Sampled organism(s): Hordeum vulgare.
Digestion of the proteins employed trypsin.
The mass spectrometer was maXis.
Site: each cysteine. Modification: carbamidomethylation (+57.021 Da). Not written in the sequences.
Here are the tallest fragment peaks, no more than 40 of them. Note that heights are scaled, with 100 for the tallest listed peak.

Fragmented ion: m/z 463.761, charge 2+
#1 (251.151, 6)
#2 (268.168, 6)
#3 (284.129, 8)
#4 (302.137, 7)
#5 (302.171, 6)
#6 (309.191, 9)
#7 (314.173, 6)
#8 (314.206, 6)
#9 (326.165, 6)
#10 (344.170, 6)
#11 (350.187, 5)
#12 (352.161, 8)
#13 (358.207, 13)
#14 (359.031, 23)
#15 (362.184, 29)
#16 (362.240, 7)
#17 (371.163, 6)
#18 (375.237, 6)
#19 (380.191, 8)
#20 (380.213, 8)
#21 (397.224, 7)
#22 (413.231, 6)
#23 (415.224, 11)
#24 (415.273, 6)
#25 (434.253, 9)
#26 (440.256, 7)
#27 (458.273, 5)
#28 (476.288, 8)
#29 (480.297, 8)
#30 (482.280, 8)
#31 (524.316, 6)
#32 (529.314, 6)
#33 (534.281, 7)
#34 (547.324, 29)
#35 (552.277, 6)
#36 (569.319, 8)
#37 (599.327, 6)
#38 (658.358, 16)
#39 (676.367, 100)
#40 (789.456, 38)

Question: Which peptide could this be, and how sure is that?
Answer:
1. HIEATLSR (99%)

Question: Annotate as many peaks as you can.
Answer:
375.237,y3+
476.288,y4+
547.324,y5+
676.367,y6+
789.456,y7+
251.151,b2+
380.191,b3+
552.277,b5+
358.207,y3-NH3+
458.273,y4-H2O+
529.314,y5-H2O+
658.358,y6-H2O+
362.184,b3-H2O+
302.137,int. EAT
302.171,int. TLS
314.173,int. IEA
415.224,int. IEAT

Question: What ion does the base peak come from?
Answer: The ion y6+ gives the peak at m/z 676.367; it corresponds to the last 6 residues (EATLSR), charge 1+.

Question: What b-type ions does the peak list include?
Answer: b2, b3 and b5.

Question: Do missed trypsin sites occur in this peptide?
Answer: The peptide contains none.